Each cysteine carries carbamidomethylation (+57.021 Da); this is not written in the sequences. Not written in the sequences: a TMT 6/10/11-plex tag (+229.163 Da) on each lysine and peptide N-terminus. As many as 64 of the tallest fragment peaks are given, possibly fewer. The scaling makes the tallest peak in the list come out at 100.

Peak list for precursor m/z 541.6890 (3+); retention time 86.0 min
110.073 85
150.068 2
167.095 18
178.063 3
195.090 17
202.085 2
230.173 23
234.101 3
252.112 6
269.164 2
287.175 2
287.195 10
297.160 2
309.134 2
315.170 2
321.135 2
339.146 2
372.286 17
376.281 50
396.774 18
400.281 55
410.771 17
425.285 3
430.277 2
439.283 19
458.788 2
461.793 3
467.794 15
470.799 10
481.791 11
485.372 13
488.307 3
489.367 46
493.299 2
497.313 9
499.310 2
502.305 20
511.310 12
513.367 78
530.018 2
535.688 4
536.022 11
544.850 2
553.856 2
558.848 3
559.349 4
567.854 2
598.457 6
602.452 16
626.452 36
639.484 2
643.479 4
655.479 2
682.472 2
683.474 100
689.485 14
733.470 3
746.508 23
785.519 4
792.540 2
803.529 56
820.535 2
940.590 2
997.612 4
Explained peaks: 683.474 = b5 | 110.073 = Imm-H | 513.367 = b3 | 803.529 = y6 | 400.281 = b2 | 376.281 = y1 | 489.367 = y2 | 626.452 = b4 | 746.508 = y5 | 230.173 = whole tag | 502.305 = b9-H2O²⁺ | 439.283 = b7²⁺ | 167.095 = GH-CO internal | 372.286 = a2 | 195.090 = GH internal | 410.771 = b6²⁺ | 602.452 = y3 | 467.794 = b8²⁺ | 689.485 = y4 | 485.372 = a3 | 511.310 = b9²⁺ | 470.799 = y7²⁺ | 287.195 = b1 | 598.457 = a4 | 252.112 = GHG internal | 535.688 = precursor-H2O³⁺ | 997.612 = y8 | 785.519 = y6-H2O | 559.349 = b10-H2O²⁺ 13C | 558.848 = b10-H2O²⁺ | 461.793 = y7-H2O²⁺ | 202.085 = GGS internal | 940.590 = y7 | 430.277 = b7-H2O²⁺ | 655.479 = a5 | 499.310 = y8²⁺ | 458.788 = b8-H2O²⁺ | 792.540 = a6 | 339.146 = HGGS internal | 820.535 = b6 | 315.170 = GGSL internal | 567.854 = b10²⁺ | 309.134 = GHGG internal
Hits:
* GIIIGHGGSLLK, 0.99
Calculated monoisotopic mass: 1622.0285 Da
Precursor mass error: +10.3 ppm
Explained intensity: 90%
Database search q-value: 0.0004
Protein match: GTPase Era (era, B8FUL0)
Position in protein: 246-257
Organism: Desulfitobacterium hafniense
Neutral mass: 1622.045 Da

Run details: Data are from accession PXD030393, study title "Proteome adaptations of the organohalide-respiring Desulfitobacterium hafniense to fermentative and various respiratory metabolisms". The sample was obtained from Desulfitobacterium hafniense DCB-2. Recorded for this sample: strain: DCB-2; material: cells; extract: OFF-Gel peptide fraction; fraction: 12. Digested with trypsin. Mass spectrometer: Orbitrap Fusion Lumos. Fragmentation method: HCD.